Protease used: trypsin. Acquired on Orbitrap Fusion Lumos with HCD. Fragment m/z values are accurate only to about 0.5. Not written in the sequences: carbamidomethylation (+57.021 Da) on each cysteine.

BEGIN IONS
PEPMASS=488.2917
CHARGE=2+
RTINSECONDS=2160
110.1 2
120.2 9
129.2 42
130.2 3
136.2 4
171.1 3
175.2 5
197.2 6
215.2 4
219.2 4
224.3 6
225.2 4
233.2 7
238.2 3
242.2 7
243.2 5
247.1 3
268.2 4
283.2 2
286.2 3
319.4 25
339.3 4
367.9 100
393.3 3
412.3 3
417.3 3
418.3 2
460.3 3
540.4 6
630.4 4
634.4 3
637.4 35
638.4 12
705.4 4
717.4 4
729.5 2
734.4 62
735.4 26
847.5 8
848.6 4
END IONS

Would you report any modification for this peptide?
No, nothing to report.

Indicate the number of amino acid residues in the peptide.
Residues: 8.

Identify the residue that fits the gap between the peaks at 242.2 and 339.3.
Gap 97.1: proline (P), residue mass 97.1.

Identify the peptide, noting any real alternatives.
KLPPFFAR [0.99]

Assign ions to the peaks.
- 120.2: imm. F
- 175.2: y1
- 224.3: b2-H2O
- 242.2: b2
- 319.4: y5 2+
- 339.3: b3
- 367.9: y6 2+
- 393.3: y3
- 540.4: y4
- 637.4: y5
- 638.4: y5 M+1
- 717.4: y6-NH3
- 734.4: y6
- 735.4: y6 M+1
- 847.5: y7
- 848.6: y7 M+1

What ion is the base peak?
You are looking at y6 2+ at m/z 367.9, which corresponds to the last 6 residues (PPFFAR), charge 2+.

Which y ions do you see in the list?
y1, y3, y4, y5, y6 and y7.